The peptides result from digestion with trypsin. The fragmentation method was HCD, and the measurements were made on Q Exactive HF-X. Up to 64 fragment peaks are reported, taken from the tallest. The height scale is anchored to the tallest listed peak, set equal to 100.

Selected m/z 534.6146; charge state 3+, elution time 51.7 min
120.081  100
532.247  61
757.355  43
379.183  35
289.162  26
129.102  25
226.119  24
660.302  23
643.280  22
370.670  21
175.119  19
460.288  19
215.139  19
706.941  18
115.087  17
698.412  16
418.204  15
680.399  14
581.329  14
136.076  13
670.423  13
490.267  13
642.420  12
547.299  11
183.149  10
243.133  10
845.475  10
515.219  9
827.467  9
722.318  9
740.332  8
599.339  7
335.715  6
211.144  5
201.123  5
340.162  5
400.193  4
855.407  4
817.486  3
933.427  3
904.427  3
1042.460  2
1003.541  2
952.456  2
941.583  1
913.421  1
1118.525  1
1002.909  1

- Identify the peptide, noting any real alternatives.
  ELLKDVFPQNEGGR
P(correct): 0.99

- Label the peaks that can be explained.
  120.081 -> imm F, 175.119 -> y1, 215.139 -> a2, 226.119 -> internal PQ, 243.133 -> b2, 289.162 -> y3, 340.162 -> internal PQN, 370.670 -> y7-17^2, 379.183 -> y7^2, 400.193 -> y4-18, 418.204 -> y4, 490.267 -> internal KDVF, 515.219 -> y5-17, 532.247 -> y5, 581.329 -> b5-18, 599.339 -> b5, 643.280 -> y6-17, 660.302 -> y6, 680.399 -> b6-18, 698.412 -> b6, 740.332 -> y7-17, 757.355 -> y7, 817.486 -> a7, 827.467 -> b7-18, 845.475 -> b7, 904.427 -> y8, 1118.525 -> y10

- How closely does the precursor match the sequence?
  The error is +0.7 ppm relative to the theoretical m/z of 534.6142.

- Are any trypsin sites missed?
  The enzyme failed to cut after K4, giving a count of 1.

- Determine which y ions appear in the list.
  y1, y3, y4, y5, y6, y7, y8 and y10.